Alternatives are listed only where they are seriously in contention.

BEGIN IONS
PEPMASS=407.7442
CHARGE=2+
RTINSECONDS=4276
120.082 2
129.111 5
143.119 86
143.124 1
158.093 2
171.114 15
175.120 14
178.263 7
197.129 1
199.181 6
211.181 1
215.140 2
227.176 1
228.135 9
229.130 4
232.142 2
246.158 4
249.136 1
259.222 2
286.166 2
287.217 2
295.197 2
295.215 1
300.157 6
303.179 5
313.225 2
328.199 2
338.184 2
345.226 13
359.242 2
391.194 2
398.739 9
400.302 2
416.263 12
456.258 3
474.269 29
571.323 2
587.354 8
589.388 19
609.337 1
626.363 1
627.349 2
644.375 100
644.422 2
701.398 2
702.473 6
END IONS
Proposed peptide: GIGLEVAR
Certainty: moderate, 65%
Also possible: IGGLEVAR (very low, 25%)
Neutral mass: 813.474 Da
Annotation (top candidate): 143.119 = a2+ | 158.093 = y1-NH3+ | 171.114 = b2+ | 175.120 = y1+ | 228.135 = b3+ | 229.130 = y2-NH3+ | 246.158 = y2+ | 300.157 = int GLE | 328.199 = y3-NH3+ | 345.226 = y3+ | 398.739 = prec-H2O++ | 456.258 = y4-H2O+ | 474.269 = y4+ | 587.354 = y5+ | 626.363 = y6-H2O+ | 627.349 = y6-NH3+ | 644.375 = y6+

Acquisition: Sample origin: Rhizobium etli CFN 42. Sample conditions: strain: CFN42; material: bacteroids from root nodules; setting: symbiosis with Phaseolus vulgaris; time: 18 days post-inoculation. Protein digestion was performed with trypsin. Mass spectrometer LTQ, fragmentation HCD.